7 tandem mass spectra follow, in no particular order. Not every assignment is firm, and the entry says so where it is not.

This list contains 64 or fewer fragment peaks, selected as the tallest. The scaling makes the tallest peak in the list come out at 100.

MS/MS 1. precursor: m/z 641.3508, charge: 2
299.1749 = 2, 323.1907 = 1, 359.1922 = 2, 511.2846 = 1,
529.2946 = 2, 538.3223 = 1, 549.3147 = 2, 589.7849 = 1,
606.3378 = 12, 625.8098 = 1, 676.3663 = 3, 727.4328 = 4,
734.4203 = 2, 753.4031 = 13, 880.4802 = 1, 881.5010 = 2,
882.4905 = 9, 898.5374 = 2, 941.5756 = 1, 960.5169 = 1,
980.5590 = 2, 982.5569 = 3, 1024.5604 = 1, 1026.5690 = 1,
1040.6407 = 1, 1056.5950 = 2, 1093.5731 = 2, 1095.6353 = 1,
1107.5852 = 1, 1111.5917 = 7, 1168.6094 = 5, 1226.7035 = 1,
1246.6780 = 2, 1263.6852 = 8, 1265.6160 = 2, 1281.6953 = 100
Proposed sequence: LGSGK[hydroxyisobutyryl]FGQVFR
Conf.: favoured, 80%
Next best: anything else (outside chance, 20%)
Observed mass: 1280.687 Da
Interpreted peaks: y4 at 549.3147, y5 at 606.3378, y6 at 753.4031, y8 at 1024.5604, y9 at 1111.5917, y10 at 1168.6094, b5 at 529.2946, b6 at 676.3663, b9 at 960.5169, b10 at 1107.5852, y9-H2O at 1093.5731, b5-H2O at 511.2846, prec at 1281.6953, int. SGK[hydroxyisobutyryl] at 359.1922

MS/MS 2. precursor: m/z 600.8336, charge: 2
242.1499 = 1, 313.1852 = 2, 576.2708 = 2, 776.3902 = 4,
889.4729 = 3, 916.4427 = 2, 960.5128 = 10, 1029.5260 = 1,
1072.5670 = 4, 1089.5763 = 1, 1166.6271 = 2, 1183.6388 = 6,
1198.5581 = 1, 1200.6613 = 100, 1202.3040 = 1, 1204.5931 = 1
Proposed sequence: unidentified
Observed mass: 1199.653 Da

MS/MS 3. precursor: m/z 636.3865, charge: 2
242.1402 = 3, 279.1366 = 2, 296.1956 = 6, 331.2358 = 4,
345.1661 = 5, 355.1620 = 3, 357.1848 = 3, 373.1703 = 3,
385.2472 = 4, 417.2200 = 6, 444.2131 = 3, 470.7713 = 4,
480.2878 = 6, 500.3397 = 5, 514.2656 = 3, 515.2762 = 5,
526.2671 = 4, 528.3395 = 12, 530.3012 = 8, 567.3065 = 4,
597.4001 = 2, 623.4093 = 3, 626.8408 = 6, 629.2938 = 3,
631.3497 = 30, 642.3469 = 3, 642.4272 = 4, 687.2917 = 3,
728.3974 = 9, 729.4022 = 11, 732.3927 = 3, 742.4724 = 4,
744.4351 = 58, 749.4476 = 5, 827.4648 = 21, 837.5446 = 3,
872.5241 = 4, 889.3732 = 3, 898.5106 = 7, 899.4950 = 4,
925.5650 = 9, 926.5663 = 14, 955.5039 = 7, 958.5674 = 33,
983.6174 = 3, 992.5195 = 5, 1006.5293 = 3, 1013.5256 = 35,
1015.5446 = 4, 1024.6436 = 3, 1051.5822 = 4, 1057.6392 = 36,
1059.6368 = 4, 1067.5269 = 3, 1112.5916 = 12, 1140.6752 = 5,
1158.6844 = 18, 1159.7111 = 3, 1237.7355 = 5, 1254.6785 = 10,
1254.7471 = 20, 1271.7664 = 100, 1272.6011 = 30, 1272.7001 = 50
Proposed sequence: ITVK[hydroxyisobutyryl]LTIQNR
Conf.: uncertain, 45%
Next best: ITVK[hydroxyisobutyryl]ITLQNR (uncertain, 45%)
The sequence fits with Ile and with Leu.
Observed mass: 1270.758 Da
Interpreted peaks for the first candidate: y3 at 417.2200, y4 at 530.3012, y5 at 631.3497, y6 at 744.4351, y7 at 958.5674, y8 at 1057.6392, y9 at 1158.6844, b4 at 528.3395, b6 at 742.4724, b8 at 983.6174, y9-H2O at 1140.6752, b3-H2O at 296.1956, b5-H2O at 623.4093, b7-H2O at 837.5446, prec at 1271.7664

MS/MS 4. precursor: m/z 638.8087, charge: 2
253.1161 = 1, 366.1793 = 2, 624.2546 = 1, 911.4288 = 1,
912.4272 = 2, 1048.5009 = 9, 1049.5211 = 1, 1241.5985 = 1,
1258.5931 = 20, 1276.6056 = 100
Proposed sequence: EVHEEYK[hydroxyisobutyryl]EK
Conf.: outside chance, 35%
Next best: anything else (favoured, 65%)
Observed mass: 1275.603 Da
Interpreted peaks: y6 at 911.4288, y7 at 1048.5009, b3 at 366.1793, b5 at 624.2546, prec at 1276.6056

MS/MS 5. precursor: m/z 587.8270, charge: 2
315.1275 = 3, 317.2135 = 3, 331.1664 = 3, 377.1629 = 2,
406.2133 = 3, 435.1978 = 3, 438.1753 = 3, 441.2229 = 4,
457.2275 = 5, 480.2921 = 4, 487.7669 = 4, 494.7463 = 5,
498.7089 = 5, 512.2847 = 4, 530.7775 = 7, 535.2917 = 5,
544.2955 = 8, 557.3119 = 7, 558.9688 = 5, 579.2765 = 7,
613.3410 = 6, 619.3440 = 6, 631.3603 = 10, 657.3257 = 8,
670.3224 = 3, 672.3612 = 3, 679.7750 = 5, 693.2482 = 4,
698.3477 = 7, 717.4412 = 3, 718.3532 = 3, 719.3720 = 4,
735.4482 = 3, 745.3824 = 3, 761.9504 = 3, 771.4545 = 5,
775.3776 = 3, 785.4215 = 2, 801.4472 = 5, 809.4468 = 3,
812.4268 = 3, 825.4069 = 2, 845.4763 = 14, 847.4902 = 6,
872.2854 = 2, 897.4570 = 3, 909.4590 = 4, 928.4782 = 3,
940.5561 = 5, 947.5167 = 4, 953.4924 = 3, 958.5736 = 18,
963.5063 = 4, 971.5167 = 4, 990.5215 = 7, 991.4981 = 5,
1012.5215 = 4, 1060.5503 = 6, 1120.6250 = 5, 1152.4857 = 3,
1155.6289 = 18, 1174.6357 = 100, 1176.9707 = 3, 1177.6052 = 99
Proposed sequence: SELK[hydroxyisobutyryl]QWLGK
Conf.: uncertain, 40%
Next best: anything else (uncertain, 60%)
Observed mass: 1173.639 Da
Interpreted peaks: y3 at 317.2135, y5 at 631.3603, y6 at 845.4763, y7 at 958.5736, b4 at 544.2955, b5 at 672.3612, b7 at 971.5167, b7-H2O at 953.4924, prec at 1174.6357

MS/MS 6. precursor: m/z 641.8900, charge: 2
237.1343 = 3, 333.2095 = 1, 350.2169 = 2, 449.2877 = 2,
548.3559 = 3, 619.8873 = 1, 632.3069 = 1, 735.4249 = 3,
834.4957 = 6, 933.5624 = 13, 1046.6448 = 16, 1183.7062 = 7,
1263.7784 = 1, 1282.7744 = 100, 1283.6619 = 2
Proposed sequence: VHIVVTSK[hydroxyisobutyryl]SVK
Conf.: probable, 85%
Next best: anything else (outside chance, 15%)
Cleavages seen: 6 of 10 | Observed mass: 1281.765 Da
Interpreted peaks: y3 at 333.2095, y6 at 735.4249, y7 at 834.4957, y8 at 933.5624, y9 at 1046.6448, y10 at 1183.7062, b2 at 237.1343, b3 at 350.2169, b4 at 449.2877, b5 at 548.3559, prec at 1282.7744

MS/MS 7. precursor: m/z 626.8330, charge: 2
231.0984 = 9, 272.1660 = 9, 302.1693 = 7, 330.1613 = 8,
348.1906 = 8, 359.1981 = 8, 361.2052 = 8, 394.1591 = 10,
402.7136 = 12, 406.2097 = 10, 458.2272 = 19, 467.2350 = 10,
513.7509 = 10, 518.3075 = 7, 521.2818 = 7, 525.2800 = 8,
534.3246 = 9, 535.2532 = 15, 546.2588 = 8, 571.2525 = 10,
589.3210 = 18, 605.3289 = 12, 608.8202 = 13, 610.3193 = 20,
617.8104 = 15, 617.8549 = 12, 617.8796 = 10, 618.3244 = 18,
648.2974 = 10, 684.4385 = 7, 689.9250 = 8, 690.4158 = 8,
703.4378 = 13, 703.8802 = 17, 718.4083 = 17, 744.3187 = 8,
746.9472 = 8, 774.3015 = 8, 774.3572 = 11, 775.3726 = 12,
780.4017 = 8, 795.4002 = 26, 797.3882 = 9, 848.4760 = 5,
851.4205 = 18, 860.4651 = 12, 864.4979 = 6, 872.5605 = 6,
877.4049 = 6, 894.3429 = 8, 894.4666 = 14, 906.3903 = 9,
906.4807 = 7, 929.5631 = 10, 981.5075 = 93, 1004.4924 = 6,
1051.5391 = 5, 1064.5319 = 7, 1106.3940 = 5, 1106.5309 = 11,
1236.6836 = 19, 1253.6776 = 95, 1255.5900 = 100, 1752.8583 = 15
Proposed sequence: GK[hydroxyisobutyryl]SVFLEQMK
Conf.: probable, 85%
Next best: anything else (outside chance, 15%)
Cleavages seen: 6 of 9 | Observed mass: 1251.651 Da
Interpreted peaks: y3 at 406.2097, y4 at 535.2532, y6 at 795.4002, y7 at 894.4666, y8 at 981.5075, b3 at 359.1981, b5 at 605.3289, b6 at 718.4083, y9-H2O++ at 589.3210, a6 at 690.4158, prec-NH3++ at 618.3244

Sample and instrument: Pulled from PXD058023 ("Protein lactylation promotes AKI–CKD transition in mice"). The sample derives from Mus musculus. The enzyme used for digestion was trypsin. Spectra from timsTOF Pro. Multiply charged fragments may be listed at their singly charged m/z, since the data were charge-deconvoluted.